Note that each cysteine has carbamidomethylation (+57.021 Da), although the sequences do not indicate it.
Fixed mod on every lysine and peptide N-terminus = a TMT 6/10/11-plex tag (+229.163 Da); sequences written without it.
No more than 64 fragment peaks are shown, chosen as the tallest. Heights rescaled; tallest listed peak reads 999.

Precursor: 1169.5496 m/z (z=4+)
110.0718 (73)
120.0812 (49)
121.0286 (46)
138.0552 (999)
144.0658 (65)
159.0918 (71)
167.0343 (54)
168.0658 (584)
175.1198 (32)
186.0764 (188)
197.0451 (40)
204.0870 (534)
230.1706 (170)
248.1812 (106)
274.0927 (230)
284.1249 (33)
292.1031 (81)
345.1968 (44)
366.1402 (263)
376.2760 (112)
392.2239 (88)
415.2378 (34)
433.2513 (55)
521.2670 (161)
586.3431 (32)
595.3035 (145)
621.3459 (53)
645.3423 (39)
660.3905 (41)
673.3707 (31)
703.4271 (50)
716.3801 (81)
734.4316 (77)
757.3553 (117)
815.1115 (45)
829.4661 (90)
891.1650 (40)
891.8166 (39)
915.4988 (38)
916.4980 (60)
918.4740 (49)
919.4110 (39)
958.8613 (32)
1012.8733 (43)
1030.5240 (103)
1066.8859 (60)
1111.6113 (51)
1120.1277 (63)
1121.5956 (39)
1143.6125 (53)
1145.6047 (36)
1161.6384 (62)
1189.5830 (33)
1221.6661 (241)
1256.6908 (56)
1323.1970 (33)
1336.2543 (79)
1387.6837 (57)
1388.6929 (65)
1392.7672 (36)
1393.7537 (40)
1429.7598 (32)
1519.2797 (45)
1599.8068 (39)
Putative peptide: DLQSLEDILHQVENK carrying about 2434 Da of N-glycan of unsettled composition, taking the precursor as the M+2 isotope peak
Reliability: 90%
Peak identities:
138.06,ox HexNAc fragment
168.07,ox HexNAc-2H2O
204.09,ox HexNAc
366.14,ox HexHexNAc
1221.67,Y1^2+
274.09,ox NeuAc-H2O
186.08,ox HexNAc-H2O
230.17,whole tag
376.28,y1
1030.52,b7
829.47,y5-NH3
292.10,ox NeuAc
110.07,immonium H
144.07,ox HexNAc fragment
1120.13,Y0^2+
1256.69,b9
1143.61,b8
345.20,b1
1393.75,b10
915.50,b6
415.24,y5-NH3^2+
1323.20,Y2^2+
586.34,b3
673.37,b4

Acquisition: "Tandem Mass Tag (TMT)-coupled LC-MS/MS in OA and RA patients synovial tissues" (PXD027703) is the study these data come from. Taxon: Homo sapiens. Sample details: run type: fraction series; material: synovial tissue; mixed groups: rheumatoid arthritis pools and osteoarthritis pools; extract: high pH reversed-phase peptide fraction. The peptides result from digestion with trypsin. The measurements used Q Exactive as the mass spectrometer and HCD for fragmentation.